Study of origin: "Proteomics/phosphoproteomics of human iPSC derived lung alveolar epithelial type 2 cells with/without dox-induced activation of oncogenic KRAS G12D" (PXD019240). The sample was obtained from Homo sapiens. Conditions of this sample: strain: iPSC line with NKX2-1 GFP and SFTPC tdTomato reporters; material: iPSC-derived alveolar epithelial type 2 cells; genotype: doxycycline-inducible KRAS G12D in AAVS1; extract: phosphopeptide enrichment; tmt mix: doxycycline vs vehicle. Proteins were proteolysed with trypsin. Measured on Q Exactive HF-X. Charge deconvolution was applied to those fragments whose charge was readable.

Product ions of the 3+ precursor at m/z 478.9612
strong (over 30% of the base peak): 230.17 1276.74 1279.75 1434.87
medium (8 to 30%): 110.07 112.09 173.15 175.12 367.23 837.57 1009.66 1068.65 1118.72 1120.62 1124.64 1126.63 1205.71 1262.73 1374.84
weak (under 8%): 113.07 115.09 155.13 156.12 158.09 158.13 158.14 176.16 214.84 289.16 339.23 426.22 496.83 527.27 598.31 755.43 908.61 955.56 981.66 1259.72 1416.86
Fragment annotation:
ion	m/z
y1	175.12
y3	289.16
y4	426.22
y5	527.27
y6	598.31
y7	955.56
y8	1068.65
b1	367.23
b3	837.57
b4	908.61
b5	1009.66
y1-NH3	158.09
a1	339.23
a5	981.66
prec	1434.87
H immonium	110.07
R-NH3 immonium	112.09
whole tag	230.17
Hits:
1) [TMT6plex]-HLK[TMT6plex]ATHGGR (0.99)
Monoisotopic mass: 1433.8621 Da; Error: -0.2 ppm; Explained intensity: 54%; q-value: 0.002; Organism: Homo sapiens; Residues whose order the peaks leave open: none